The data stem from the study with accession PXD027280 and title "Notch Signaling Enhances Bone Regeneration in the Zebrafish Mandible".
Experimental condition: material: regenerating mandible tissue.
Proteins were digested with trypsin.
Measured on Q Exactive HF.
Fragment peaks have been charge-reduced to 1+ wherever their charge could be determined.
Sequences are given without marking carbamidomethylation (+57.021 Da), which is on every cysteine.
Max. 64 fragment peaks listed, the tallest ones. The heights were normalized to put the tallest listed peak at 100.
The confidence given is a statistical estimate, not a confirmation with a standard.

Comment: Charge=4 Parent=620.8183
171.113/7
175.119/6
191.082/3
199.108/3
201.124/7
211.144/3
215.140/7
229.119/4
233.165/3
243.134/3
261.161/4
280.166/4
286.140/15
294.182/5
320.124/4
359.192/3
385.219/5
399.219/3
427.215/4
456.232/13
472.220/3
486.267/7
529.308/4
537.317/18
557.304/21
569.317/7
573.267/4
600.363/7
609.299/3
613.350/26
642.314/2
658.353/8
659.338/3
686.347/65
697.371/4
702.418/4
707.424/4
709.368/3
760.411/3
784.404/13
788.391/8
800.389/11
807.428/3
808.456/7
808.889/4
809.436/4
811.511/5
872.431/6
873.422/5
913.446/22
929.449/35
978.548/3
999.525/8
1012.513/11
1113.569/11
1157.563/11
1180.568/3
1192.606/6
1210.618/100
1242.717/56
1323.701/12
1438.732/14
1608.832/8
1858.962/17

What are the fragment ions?
175.119 y1 +R | 456.232 y4 +GSH | 569.317 y5 +L | 697.371 y6 +Q | 784.404 y7 +S | 913.446 y8 +E | 1012.513 y9 +V | 1113.569 y10 +T | 1210.618 y11 +P | 1323.701 y12 +L | 1438.732 y13 +D | 1608.832 y15 +GI | 385.219 b3 +RID | 486.267 b4 +T | 557.304 b5 +A | 686.347 b6 +E | 872.431 b7 +W | 929.449 b8 +G | 1157.563 b10 +ID | 1192.606 y11-H2O | 529.308 a5 | 658.353 a6 | 171.113 internal-GI | 199.108 internal-PT | 201.124 internal-TV | 211.144 internal-LP | 229.119 internal-ID | 286.140 internal-GID | 472.220 internal-WGID | 642.314 internal-PTVESQ

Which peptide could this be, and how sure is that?
RIDTAEWGIDLPTVESQLGSHR, 0.99

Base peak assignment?
m/z 1210.618 represents y11, namely the last 11 residues (PTVESQLGSHR), charge 1+.

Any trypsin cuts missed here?
Yes: after R1 (1 in all).

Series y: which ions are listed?
y1, y4, y5, y6, y7, y8, y9, y10, y11, y12, y13 and y15.